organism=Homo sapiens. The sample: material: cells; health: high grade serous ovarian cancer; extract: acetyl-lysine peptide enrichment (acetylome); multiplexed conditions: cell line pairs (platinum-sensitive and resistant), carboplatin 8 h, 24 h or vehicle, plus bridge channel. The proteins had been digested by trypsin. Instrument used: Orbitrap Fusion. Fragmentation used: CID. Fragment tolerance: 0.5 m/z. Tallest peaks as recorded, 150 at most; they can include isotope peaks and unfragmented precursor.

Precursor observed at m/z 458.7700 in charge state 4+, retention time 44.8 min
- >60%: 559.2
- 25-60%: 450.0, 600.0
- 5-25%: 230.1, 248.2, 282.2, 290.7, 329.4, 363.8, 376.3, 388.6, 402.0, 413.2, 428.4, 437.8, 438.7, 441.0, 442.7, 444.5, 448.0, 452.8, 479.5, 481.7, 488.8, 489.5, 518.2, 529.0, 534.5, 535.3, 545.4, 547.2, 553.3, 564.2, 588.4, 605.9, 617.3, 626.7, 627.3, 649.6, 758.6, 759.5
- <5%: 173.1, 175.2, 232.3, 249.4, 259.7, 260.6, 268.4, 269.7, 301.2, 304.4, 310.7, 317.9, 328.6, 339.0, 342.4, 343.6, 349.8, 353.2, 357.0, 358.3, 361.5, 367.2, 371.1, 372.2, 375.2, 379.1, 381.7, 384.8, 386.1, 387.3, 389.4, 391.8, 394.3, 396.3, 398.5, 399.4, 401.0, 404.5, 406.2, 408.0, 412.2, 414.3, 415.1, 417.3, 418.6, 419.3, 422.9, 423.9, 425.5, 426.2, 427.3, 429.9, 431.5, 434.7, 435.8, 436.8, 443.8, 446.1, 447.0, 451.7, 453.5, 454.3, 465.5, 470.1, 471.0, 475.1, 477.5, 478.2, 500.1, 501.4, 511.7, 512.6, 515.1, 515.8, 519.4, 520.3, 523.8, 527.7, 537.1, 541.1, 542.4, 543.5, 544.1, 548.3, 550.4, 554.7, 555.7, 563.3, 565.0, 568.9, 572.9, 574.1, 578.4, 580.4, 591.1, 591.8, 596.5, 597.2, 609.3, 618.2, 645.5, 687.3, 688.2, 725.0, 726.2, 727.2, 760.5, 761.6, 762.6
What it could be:
1) [TMT6plex]-HGRYLTVAAVFRGR (99%)
Modified residues: a TMT 6/10/11-plex tag on the N-terminus
Formula: C80[13C]4H135N26[15N]O19
Calculated monoisotopic mass: 1831.0532 Da
Matched intensity: 22%
Backbone bonds with an ion: 8 of 13
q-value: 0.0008
Stretches of unproven order: G2-R3, T6-V7, F11-R14
Fragment assignments: b3++ = 290.7, b1 = 367.2, y9++ = 488.8, y4-NH3 = 518.2, y4-NH3 13C = 519.4, b7++ = 529.0, y4 = 535.3, y10++ = 545.4, b8++ = 564.2, b9++ = 600.0, y11++ = 626.7